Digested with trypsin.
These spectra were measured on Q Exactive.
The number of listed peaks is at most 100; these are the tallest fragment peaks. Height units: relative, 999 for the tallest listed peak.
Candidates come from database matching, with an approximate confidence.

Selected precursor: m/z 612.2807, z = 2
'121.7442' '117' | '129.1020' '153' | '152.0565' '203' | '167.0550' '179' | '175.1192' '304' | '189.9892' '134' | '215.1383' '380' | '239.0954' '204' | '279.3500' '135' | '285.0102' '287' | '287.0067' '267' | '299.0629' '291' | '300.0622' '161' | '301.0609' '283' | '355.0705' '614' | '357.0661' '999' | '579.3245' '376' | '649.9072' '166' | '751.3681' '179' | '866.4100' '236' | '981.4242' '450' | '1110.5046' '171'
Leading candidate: IEDDGDLYQR
Chance of being right: 0.99
Error: +0.2 ppm | Intensity explained: 31% | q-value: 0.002 | Protein match: ribonuclease T1 (AFUB_079800, B0Y965) | Residues: 126-135 | Measured neutral mass: 1222.547 Da | Cleavage: one end was not made by the enzyme | Order not fixed by the main ion series: I1-E2, G5-D6, L7-Q9
Fragment annotation:
- y1, 175.1192
- a2, 215.1383
- y4, 579.3245
- y6, 751.3681
- y7, 866.4100
- y8, 981.4242